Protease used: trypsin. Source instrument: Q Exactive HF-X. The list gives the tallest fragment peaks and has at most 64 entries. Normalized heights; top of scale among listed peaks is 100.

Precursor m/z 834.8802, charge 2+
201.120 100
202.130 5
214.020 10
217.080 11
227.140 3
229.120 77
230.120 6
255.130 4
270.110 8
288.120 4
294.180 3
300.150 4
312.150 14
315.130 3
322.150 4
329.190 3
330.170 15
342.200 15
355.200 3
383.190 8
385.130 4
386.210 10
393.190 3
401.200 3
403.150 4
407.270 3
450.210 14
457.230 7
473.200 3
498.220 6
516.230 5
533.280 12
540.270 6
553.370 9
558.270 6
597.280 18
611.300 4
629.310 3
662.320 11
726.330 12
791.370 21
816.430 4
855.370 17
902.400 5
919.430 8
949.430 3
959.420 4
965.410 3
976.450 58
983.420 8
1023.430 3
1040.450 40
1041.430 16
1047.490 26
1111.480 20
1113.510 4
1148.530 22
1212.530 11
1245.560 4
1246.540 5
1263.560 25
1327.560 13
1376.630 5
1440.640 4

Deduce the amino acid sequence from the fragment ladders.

The precursor ion at m/z 834.8802 carries charge 2+, so its neutral mass is 1667.746 Da.

y series, read from the C-terminus, beginning at water plus a proton (19.018):
y2 322.150: +303.132 = a mass that would fit M(+15.99) + R
y3 393.190: +71.040 = A
y4 450.210: +57.020 = G
y5 597.280: +147.070 = F
y6 726.330: +129.050 = E
y7 855.370: +129.040 = E
y8 983.420: +128.050 = Q
y9 1040.450: +57.030 = G
y10 1111.480: +71.030 = A
y11 1212.530: +101.050 = T
y12 1327.560: +115.030 = D
y13 1440.640: +113.080 = L/I
Taking the last y ion from MH+ leaves 228.11 = a mass that would fit D + L/I, or E + V, or M + P

b series, read from the N-terminus, starting from a proton (1.007):
b2 229.120: +228.113 = a mass that would fit D + L/I, or E + V, or M + P
b3 342.200: +113.080 = L/I
b4 457.230: +115.030 = D
b5 558.270: +101.040 = T
b6 629.310: +71.040 = A

So far the sequence reads [228.113]LDTAGQEEFGA[303.132], with masses in place of the unread parts. L is written for L/I.

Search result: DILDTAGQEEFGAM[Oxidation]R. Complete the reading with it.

228.113 = DI (calculated 228.111)
303.132 = M[Oxidation]R (calculated 303.137)
The peptide's calculated mass is 1667.746 Da.

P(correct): 0.99
Identified fragments: 322.150 [y2], 393.190 [y3], 450.210 [y4], 597.280 [y5], 726.330 [y6], 855.370 [y7], 983.420 [y8], 1040.450 [y9], 1111.480 [y10], 1212.530 [y11], 1327.560 [y12], 1440.640 [y13], 229.120 [b2], 342.200 [b3], 457.230 [b4], 558.270 [b5], 629.310 [b6], 329.190 [y3-CH4SO], 533.280 [y5-CH4SO], 662.320 [y6-CH4SO], 791.370 [y7-CH4SO], 919.430 [y8-CH4SO], 965.410 [y8-H2O], 976.450 [y9-CH4SO], 1023.430 [y9-NH3], 1047.490 [y10-CH4SO], 1148.530 [y11-CH4SO], 1263.560 [y12-CH4SO], 540.270 [b5-H2O], 611.300 [b6-H2O], 201.120 [a2], 217.080 [internal DT], 270.110 [internal DTA-H2O], 288.120 [internal DTA], 315.130 [internal GQE], 401.200 [internal LDTA]